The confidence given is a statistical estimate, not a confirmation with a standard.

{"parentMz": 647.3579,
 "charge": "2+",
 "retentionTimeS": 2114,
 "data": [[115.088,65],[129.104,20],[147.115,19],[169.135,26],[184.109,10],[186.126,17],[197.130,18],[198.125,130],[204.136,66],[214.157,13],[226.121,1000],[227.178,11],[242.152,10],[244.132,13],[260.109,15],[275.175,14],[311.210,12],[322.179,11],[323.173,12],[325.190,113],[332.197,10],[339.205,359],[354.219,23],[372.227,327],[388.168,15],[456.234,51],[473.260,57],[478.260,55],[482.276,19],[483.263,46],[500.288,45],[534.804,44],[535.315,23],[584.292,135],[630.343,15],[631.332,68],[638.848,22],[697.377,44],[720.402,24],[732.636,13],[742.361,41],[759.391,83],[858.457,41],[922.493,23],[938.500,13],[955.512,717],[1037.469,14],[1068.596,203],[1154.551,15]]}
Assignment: PQLPVQMQPAGK
Est. probability: 99%
PTMs: none; Elemental formula: C57H96N16O16S; Bond coverage: 10 of 11; From protein: G protein pathway suppressor 2 (GPS2, Q13227); Location: 289-300; Organism: Homo sapiens; Neutral mass: 1292.701 Da; Order taken from the database: P1-Q2
What each peak is:
ion	m/z
y1-H2O	129.104
y1	147.115
int. PV-CO	169.135
y2-H2O	186.126
int. PV	197.130
a2	198.125
y2	204.136
int. QL-CO	214.157
b2	226.121
int. QL	242.152
int. QM	260.109
y3	275.175
a3	311.210
b3-NH3	322.179
int. PVQ	325.190
b3	339.205
y4-H2O	354.219
y4	372.227
int. QMQ	388.168
int. PVQM	456.234
y9 2+	478.260
y5-NH3	483.263
y5	500.288
y10 2+	534.804
int. PVQMQ	584.292
y6	631.332
precursor-NH3 2+	638.848
y7-NH3	742.361
y7	759.391
y8	858.457
b8	922.493
y9	955.512
y10	1068.596

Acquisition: The sample derives from Homo sapiens. Fragmentation mode: HCD.